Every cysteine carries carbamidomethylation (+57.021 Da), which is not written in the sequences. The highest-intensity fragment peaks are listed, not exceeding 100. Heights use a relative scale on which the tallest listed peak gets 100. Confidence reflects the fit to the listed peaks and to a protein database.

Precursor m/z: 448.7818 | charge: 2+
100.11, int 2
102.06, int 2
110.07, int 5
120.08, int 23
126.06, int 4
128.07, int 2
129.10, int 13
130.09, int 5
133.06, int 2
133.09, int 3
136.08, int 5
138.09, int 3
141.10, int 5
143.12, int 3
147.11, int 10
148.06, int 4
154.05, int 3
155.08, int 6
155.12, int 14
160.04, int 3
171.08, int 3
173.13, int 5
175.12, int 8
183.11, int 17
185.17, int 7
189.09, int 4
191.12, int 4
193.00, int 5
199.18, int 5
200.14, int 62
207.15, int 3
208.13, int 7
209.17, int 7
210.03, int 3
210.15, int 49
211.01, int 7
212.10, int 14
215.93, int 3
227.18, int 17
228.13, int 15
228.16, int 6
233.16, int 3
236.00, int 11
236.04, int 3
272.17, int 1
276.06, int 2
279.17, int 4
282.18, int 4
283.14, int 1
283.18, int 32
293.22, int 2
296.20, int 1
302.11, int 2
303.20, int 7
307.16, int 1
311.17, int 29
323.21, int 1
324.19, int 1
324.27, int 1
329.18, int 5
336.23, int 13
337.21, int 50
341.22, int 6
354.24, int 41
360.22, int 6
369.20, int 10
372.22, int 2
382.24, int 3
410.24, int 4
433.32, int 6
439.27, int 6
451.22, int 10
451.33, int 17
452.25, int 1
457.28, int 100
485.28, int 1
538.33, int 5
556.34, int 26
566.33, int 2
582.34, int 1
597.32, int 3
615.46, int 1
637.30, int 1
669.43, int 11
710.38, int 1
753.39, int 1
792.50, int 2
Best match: NLIVPGGVK, almost certain, 99%
Elemental formula: C41H73N11O11
Error: -0.1 ppm
Bonds covered: 6 of 8
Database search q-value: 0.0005
Precursor neutral mass: 895.549 Da
Residues whose order the peaks leave open: N1-L2, G7-V8
Identified fragments: 129.10 (y1-H2O) | 130.09 (y1-NH3) | 147.11 (y1) | 200.14 (a2) | 212.10 (internal PGG) | 228.13 (b2) | 303.20 (y3) | 311.17 (internal VPGG) | 323.21 (b3-H2O) | 324.19 (b3-NH3) | 341.22 (b3) | 360.22 (y4) | 457.28 (y5) | 556.34 (y6) | 669.43 (y7)

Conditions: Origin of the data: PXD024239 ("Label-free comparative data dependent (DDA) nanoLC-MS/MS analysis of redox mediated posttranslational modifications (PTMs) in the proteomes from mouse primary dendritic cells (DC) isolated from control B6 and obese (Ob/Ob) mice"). Sample from Mus musculus. enzyme=trypsin. The mass spectrometer was Q Exactive HF.